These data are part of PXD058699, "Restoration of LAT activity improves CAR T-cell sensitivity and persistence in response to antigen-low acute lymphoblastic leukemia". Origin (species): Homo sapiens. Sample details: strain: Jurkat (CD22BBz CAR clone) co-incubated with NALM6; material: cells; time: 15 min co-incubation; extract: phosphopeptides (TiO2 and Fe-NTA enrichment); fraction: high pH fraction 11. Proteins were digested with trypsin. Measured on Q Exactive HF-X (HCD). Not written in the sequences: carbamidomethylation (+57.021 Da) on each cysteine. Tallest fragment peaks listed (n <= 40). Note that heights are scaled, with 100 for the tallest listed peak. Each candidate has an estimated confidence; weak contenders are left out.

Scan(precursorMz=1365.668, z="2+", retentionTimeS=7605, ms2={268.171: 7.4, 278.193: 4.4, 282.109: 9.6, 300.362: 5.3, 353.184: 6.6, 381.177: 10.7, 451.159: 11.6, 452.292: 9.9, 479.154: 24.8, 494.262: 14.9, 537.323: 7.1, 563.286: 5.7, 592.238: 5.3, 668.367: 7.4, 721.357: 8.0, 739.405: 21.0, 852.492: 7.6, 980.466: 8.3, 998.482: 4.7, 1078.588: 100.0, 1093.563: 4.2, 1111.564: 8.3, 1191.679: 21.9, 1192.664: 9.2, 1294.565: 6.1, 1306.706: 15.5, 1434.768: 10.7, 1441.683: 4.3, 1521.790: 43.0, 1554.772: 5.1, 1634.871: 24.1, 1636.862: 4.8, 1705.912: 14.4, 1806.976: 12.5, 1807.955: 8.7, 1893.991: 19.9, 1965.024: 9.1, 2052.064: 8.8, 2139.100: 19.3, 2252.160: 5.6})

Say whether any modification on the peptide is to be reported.
Yes, the peptide bears phosphorylation on S1 and a heavy SILAC label on R26.

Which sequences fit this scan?
S[Phospho]PDVISSASTALSQDIPEIASEALSR[Label:13C(6)]
Confidence: firm, 99%

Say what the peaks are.
268.171 y2
282.109 b3-H3PO4
381.177 b4-H3PO4
451.159 a4
452.292 y4
479.154 b4
494.262 b5-H3PO4
592.238 b5
668.367 y6
739.405 y7
852.492 y8
998.482 b11-H3PO4
1078.588 y10
1111.564 b12-H3PO4
1191.679 y11
1306.706 y12
1434.768 y13
1441.683 b15-H3PO4
1521.790 y14
1554.772 b16-H3PO4
1634.871 y15
1705.912 y16
1806.976 y17
1893.991 y18
1965.024 y19
2052.064 y20
2139.100 y21
2252.160 y22

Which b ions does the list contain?
b4 and b5.

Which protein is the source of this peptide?
Enhancer of mRNA-decapping protein 4 (EDC4, Q6P2E9), residues 729 to 754.

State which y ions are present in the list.
y2, y4, y6, y7, y8, y10, y11, y12, y13, y14, y15, y16, y17, y18, y19, y20, y21 and y22.

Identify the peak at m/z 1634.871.
That peak, m/z 1634.871, is y15: the last 15 residues (LSQDIPEIASEALSR), charge 1+.